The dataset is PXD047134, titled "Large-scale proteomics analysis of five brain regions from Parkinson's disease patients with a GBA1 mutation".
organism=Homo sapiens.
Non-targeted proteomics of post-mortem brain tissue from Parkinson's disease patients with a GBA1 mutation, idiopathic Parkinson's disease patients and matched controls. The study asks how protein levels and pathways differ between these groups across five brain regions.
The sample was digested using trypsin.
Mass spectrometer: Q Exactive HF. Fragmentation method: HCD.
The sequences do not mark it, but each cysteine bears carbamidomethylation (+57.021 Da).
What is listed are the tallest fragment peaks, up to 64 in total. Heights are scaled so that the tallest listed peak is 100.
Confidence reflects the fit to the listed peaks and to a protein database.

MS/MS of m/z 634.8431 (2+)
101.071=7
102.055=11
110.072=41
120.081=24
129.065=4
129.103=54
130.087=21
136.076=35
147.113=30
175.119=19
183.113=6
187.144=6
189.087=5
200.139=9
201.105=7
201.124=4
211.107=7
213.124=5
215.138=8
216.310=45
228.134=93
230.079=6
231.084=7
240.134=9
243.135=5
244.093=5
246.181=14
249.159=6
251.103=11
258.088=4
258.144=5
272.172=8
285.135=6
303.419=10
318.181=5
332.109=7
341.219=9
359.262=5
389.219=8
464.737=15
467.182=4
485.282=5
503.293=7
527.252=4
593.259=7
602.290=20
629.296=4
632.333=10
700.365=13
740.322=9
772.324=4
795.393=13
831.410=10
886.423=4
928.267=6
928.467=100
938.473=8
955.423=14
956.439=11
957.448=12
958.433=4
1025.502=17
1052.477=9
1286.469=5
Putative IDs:
* LNIPMSQVNPR, probability 99%
Mods: none
Chemical formula: C54H93N17O16S
Matched intensity: 32%
Backbone bonds with an ion: 6 of 10
Order not shown by the fragments: L1-N2, M5-Q7, V8-N9
Peak labels: 928.467 = y8, 228.134 = b2, 175.119 = y1, 464.737 = y8(2+), 831.410 = y7, 341.219 = b3, 200.139 = a2, 272.172 = y2, 101.071 = imm(Q), 211.107 = b2-17, 485.282 = y4